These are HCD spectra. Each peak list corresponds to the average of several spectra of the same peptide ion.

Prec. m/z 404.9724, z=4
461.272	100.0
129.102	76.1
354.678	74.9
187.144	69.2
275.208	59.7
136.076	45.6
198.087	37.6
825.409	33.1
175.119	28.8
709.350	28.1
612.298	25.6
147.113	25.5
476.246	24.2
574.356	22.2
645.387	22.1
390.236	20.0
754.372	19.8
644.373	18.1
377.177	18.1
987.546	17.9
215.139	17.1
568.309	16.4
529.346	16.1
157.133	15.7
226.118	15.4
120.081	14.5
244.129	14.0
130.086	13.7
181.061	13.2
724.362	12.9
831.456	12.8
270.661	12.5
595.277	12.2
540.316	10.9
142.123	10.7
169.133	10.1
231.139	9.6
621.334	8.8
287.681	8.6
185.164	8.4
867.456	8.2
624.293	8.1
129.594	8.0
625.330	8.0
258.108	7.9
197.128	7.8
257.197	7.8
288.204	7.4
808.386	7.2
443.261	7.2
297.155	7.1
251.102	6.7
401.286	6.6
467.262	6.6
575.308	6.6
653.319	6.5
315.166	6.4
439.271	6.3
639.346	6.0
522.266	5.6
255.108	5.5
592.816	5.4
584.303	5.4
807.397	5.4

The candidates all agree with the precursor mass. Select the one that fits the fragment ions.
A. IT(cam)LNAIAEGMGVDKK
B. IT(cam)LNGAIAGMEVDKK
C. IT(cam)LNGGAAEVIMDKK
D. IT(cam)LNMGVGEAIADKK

Select D (IT(cam)LNMGVGEAIADKK). b and y ions with a match: 3 for A, 3 for B, 4 for C and 10 for D.

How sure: almost certain
Annotated peaks:
147.113,y1 +K
275.208,y2 +K
390.236,y3 +D
461.272,y4 +A
231.139,y4++
574.356,y5 +I
287.681,y5++
645.387,y6 +A
831.456,y8 +GE
987.546,y10 +GV
129.102,y1-H2O
130.086,y1-NH3
257.197,y2-H2O
129.594,y2-NH3++
443.261,y4-H2O
258.108,internal GEA
315.166,internal ADK